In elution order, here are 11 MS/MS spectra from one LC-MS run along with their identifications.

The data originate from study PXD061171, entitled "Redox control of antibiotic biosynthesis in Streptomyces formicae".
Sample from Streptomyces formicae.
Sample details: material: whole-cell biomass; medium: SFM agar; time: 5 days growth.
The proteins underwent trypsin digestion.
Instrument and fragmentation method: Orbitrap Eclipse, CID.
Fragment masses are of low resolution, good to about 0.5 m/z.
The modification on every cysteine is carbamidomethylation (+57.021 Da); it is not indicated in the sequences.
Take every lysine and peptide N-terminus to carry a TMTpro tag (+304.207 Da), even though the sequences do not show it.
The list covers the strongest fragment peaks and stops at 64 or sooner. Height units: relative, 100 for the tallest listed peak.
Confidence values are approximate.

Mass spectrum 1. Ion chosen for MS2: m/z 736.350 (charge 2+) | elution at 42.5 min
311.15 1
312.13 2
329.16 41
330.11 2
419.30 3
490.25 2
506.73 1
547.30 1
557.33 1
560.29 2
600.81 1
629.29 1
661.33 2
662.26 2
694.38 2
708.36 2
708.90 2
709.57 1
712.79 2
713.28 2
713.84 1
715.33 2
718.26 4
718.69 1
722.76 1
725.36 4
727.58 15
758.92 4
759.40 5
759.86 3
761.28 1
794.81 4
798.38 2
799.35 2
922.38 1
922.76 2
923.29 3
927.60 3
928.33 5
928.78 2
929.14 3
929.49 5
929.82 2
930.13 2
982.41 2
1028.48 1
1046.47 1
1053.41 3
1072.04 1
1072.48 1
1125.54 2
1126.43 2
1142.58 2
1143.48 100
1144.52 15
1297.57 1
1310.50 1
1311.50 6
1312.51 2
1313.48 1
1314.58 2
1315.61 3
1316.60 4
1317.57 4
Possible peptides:
* NAGFSSCDPGR, probability 0.99
Mods: only the fixed ones
Residues whose order the peaks leave open: G3-F4, S5-C7, P9-G10
Identified fragments:
- 312.13: y(3)-NH3
- 329.16: y(3)
- 419.30: b(1)
- 694.38: b(4)
- 727.58: prec-H2O^2
- 982.41: y(9)
- 1028.48: b(7)
- 1053.41: y(10)
- 1126.43: b(8)-NH3
- 1143.48: b(8)
- 1144.52: b(8) isotope
- 1297.57: b(10)

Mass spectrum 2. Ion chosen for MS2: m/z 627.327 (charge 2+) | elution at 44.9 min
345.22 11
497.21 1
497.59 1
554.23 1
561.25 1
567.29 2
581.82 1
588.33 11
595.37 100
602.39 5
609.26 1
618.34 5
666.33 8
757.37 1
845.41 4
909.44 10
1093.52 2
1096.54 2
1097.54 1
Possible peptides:
* M[+15.9949]VDAGDIGR, probability 0.90
Mods: oxidation on M1
Residues whose order the peaks leave open: M1-D3, A4-D6, I7-R9
Identified fragments:
- 345.22: y(3)
- 588.33: y(6)
- 618.34: prec-H2O^2
- 666.33: b(3)
- 909.44: b(6)

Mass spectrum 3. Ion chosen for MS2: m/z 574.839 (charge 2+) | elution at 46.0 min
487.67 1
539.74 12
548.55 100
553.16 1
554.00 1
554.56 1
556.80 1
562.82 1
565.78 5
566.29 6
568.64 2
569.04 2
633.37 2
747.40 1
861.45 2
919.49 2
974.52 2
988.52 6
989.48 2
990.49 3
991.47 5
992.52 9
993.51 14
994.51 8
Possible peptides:
* SLQNNLR, probability 0.90
Mods: only the fixed ones
Residues whose order the peaks leave open: S1-N4
Identified fragments:
- 565.78: prec-H2O^2
- 747.40: b(4)
- 861.45: b(5)
- 974.52: b(6)

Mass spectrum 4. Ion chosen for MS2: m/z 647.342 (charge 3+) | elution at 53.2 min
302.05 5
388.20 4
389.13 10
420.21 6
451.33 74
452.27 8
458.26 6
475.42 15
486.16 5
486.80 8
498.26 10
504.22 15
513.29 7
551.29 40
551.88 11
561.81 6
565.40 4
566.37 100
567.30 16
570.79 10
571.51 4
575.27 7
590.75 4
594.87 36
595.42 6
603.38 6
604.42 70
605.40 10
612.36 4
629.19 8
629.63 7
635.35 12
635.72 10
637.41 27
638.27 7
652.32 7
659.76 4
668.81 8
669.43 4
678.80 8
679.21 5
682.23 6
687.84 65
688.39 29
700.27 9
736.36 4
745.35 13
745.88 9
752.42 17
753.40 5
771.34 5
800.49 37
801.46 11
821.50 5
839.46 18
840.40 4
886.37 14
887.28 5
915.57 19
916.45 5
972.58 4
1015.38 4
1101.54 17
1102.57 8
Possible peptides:
* AVEPVDGESDADK, probability 0.99
Mods: only the fixed ones
Residues whose order the peaks leave open: A1-V2, P4-V5
Identified fragments:
- 420.21: y(5)^2
- 451.33: y(1)
- 452.27: y(1) isotope
- 475.42: b(2)
- 486.80: b(7)^2
- 504.22: y(7)-H2O^2
- 513.29: y(7)^2
- 551.29: b(8)^2
- 566.37: y(2)
- 567.30: y(2) isotope
- 570.79: y(8)^2
- 594.87: b(9)^2
- 604.42: b(3)
- 605.40: b(3) isotope
- 637.41: y(3)
- 638.27: y(3) isotope
- 652.32: b(10)^2
- 668.81: y(10)^2
- 678.80: b(11)-H2O^2
- 687.84: b(11)^2
- 736.36: b(12)-H2O^2
- 745.35: b(12)^2
- 752.42: y(4)
- 753.40: y(4) isotope
- 800.49: b(5)
- 801.46: b(5) isotope
- 821.50: y(5)-H2O
- 839.46: y(5)
- 840.40: y(5) isotope
- 915.57: b(6)
- 916.45: b(6) isotope
- 972.58: b(7)
- 1101.54: b(8)
- 1102.57: b(8) isotope

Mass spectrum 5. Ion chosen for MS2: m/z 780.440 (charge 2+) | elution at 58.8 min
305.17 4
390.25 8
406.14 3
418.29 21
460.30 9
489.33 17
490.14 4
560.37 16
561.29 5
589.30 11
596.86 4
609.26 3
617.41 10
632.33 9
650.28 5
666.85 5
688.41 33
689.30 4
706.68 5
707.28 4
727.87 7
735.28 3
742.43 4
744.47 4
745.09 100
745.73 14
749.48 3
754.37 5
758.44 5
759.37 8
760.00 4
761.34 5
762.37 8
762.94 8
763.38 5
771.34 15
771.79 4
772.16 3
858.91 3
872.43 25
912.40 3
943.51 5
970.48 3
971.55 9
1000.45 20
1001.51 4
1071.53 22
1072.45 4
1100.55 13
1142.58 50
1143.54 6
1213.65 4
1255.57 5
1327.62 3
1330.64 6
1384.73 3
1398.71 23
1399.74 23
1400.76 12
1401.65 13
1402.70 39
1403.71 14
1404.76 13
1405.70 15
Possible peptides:
* LAAGAPGEEITAR, probability 0.99
Mods: only the fixed ones
Residues whose order the peaks leave open: P6-E8, T11-R13
Identified fragments:
- 390.25: a(1)
- 418.29: b(1)
- 460.30: y(4)
- 489.33: b(2)
- 490.14: b(2) isotope
- 560.37: b(3)
- 561.29: b(3) isotope
- 589.30: y(5)
- 617.41: b(4)
- 688.41: b(5)
- 689.30: b(5) isotope
- 758.44: y(7)-NH3
- 771.34: prec-H2O^2
- 872.43: y(8)
- 971.55: b(8)
- 1000.45: y(10)
- 1001.51: y(10) isotope
- 1071.53: y(11)
- 1072.45: y(11) isotope
- 1100.55: b(9)
- 1142.58: y(12)
- 1143.54: y(12) isotope
- 1213.65: b(10)

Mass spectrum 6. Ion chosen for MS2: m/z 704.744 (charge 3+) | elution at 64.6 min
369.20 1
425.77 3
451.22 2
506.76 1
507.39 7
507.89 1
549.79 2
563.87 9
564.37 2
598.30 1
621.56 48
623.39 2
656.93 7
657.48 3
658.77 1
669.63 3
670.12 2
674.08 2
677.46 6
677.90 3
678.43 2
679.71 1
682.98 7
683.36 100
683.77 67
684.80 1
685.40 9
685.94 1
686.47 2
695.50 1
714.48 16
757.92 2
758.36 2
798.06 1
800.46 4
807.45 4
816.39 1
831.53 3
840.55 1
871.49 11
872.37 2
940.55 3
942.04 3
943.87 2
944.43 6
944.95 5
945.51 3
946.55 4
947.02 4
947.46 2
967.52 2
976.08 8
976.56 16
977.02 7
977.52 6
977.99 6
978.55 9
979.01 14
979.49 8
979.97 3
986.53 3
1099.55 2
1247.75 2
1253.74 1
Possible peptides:
* KLYIDADSM[+15.9949]K, probability 0.99
Mods: oxidation on M9
Residues whose order the peaks leave open: K1-Y3
Identified fragments:
- 507.39: b(3)^2
- 563.87: b(4)^2
- 621.56: b(5)^2
- 656.93: b(6)^2
- 685.40: y(3)
- 714.48: b(7)^2
- 757.92: b(8)^2
- 800.46: y(4)
- 831.53: b(9)^2
- 871.49: y(5)
- 872.37: y(5) isotope
- 986.53: y(6)

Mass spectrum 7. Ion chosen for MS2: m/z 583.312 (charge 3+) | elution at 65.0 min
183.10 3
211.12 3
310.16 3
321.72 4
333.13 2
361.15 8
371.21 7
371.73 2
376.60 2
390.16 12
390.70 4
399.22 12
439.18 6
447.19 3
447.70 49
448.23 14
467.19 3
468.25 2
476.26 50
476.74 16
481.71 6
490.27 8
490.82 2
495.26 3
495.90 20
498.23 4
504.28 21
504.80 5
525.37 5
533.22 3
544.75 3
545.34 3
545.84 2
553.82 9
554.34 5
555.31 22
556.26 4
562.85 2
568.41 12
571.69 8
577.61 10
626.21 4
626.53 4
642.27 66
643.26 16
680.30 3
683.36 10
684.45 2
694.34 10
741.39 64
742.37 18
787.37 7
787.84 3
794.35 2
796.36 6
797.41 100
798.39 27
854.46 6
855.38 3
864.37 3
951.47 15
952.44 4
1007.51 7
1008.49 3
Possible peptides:
* YGTGNPLVSGHWR, probability 0.99
Mods: only the fixed ones
Residues whose order the peaks leave open: Y1-G2, T3-G4
Identified fragments:
- 361.15: y(2)
- 371.21: y(6)^2
- 399.22: b(5)^2
- 447.70: b(6)^2
- 476.26: y(8)^2
- 498.23: y(3)
- 504.28: b(7)^2
- 525.37: b(2)
- 533.22: y(9)^2
- 553.82: b(8)^2
- 555.31: y(4)
- 556.26: y(4) isotope
- 577.61: prec-H2O^3
- 642.27: y(5)
- 643.26: y(5) isotope
- 683.36: b(4)
- 684.45: b(4) isotope
- 694.34: b(11)^2
- 741.39: y(6)
- 742.37: y(6) isotope
- 787.37: b(12)^2
- 797.41: b(5)
- 798.39: b(5) isotope
- 854.46: y(7)
- 855.38: y(7) isotope
- 951.47: y(8)
- 952.44: y(8) isotope
- 1007.51: b(7)
- 1008.49: b(7) isotope

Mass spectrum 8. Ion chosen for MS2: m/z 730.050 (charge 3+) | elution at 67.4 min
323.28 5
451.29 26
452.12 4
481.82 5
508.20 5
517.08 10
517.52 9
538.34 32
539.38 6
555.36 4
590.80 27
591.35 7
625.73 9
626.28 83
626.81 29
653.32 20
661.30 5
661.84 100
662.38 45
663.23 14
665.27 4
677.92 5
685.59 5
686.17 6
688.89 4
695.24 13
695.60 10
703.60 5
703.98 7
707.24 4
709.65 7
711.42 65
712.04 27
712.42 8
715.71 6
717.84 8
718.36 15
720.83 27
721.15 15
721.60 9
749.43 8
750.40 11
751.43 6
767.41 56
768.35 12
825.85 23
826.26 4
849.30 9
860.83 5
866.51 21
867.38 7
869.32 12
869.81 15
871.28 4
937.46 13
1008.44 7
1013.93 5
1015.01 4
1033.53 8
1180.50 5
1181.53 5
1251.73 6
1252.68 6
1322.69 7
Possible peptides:
* VNGEEEAFAAVNDSK, probability 0.99
Mods: only the fixed ones
Residues whose order the peaks leave open: V1-A7
Identified fragments:
- 451.29: y(1)
- 452.12: y(1) isotope
- 508.20: b(7)-H2O^2
- 517.08: b(7)^2
- 538.34: y(2)
- 539.38: y(2) isotope
- 590.80: b(8)^2
- 626.28: b(9)^2
- 653.32: y(3)
- 661.84: b(10)^2
- 711.42: b(11)^2
- 749.43: y(4)-H2O
- 750.40: y(4)-NH3
- 751.43: y(4)-NH3 isotope
- 767.41: y(4)
- 825.85: b(13)^2
- 866.51: y(5)
- 867.38: y(5) isotope
- 869.81: b(14)^2
- 937.46: y(6)
- 1008.44: y(7)
- 1033.53: b(7)
- 1180.50: b(8)
- 1251.73: b(9)
- 1322.69: b(10)

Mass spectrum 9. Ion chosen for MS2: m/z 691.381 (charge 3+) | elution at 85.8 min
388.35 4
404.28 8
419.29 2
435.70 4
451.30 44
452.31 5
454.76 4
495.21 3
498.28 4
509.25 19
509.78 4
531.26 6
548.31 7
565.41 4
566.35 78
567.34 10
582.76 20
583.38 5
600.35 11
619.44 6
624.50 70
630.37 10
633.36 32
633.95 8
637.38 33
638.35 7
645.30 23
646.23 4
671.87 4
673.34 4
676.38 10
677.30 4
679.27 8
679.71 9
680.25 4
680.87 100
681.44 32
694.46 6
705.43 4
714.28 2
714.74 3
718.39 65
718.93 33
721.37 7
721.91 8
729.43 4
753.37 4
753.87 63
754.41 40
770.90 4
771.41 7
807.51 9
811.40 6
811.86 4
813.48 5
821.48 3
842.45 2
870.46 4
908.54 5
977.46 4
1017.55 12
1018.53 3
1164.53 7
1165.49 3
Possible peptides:
* GDPAPAGFFTLGADK, probability 0.99
Mods: only the fixed ones
Residues whose order the peaks leave open: G1-A4, P5-A6
Identified fragments:
- 404.28: y(5)^2
- 435.70: b(7)^2
- 451.30: y(1)
- 452.31: y(1) isotope
- 454.76: y(6)^2
- 509.25: b(8)^2
- 548.31: y(2)-H2O
- 566.35: y(2)
- 567.34: y(2) isotope
- 582.76: b(9)^2
- 619.44: y(3)-H2O
- 624.50: b(10)-H2O^2
- 630.37: y(9)^2
- 633.36: b(10)^2
- 637.38: y(3)
- 638.35: y(3) isotope
- 645.30: b(4)
- 646.23: b(4) isotope
- 676.38: y(4)-H2O
- 677.30: y(4)-H2O isotope
- 680.87: b(11)-H2O^2
- 694.46: y(4)
- 718.39: b(12)^2
- 753.87: b(13)^2
- 807.51: y(5)
- 811.40: b(14)^2
- 813.48: b(6)
- 870.46: b(7)
- 908.54: y(6)
- 1017.55: b(8)
- 1018.53: b(8) isotope
- 1164.53: b(9)
- 1165.49: b(9) isotope

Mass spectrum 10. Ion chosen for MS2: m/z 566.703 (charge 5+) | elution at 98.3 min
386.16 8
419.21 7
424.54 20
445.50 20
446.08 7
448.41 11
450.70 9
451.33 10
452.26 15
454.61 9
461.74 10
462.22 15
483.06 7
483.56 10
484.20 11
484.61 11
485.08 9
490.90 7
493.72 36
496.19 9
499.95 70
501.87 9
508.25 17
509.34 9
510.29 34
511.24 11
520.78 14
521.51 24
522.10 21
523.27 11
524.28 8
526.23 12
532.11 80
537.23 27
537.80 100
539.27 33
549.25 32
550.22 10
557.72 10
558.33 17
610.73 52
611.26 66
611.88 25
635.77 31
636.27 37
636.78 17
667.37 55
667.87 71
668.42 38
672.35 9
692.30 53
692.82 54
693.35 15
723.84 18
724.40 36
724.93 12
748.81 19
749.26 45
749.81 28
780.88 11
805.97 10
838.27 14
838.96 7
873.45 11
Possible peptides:
* HGDDQANLDLLLAQLADIAPEHR, probability 0.90
Mods: only the fixed ones
Residues whose order the peaks leave open: H1-L8, A13-A16, D17-R23
Identified fragments:
- 419.21: y(7)^2
- 483.06: y(13)^3
- 611.26: y(11)^2
- 635.77: b(9)^2
- 667.37: y(12)^2
- 692.30: b(10)^2
- 724.40: y(13)^2
- 749.26: b(11)^2
- 838.27: y(15)^2

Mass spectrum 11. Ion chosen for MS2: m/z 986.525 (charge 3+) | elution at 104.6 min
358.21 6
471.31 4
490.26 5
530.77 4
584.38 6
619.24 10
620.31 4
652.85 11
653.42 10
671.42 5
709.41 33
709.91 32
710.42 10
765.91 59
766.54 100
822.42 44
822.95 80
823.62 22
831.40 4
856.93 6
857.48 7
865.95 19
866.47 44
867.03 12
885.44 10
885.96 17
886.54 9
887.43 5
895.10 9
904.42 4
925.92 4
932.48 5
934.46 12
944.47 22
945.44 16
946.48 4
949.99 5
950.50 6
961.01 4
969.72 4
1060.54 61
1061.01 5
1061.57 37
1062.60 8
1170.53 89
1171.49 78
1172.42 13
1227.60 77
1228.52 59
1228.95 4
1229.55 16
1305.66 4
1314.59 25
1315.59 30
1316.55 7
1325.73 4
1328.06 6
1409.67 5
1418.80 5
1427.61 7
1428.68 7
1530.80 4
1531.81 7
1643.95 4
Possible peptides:
* LVQDATGAPFLLLSGPEPDIEWER, probability 0.90
Mods: only the fixed ones
Residues whose order the peaks leave open: L1-A5, G7-A8, P9-F10, P16-E17, P18-I20, W22-R24
Identified fragments:
- 490.26: y(3)
- 619.24: y(4)
- 620.31: y(4) isotope
- 652.85: b(10)^2
- 709.41: b(11)^2
- 765.91: b(12)^2
- 822.95: b(13)^2
- 831.40: b(5)
- 856.93: b(14)-H2O^2
- 866.47: b(14)^2
- 885.44: b(15)-H2O^2
- 932.48: b(6)
- 934.46: b(16)-H2O^2 or b(16)-NH3^2
- 944.47: y(7)
- 945.44: y(7) isotope
- 949.99: y(16)^2
- 1060.54: b(8)
- 1170.53: y(9)
- 1171.49: y(9) isotope
- 1227.60: y(10)
- 1228.52: y(10) isotope
- 1314.59: y(11)
- 1409.67: y(12)-H2O
- 1427.61: y(12)
- 1428.68: y(12) isotope
- 1530.80: b(12)
- 1643.95: b(13)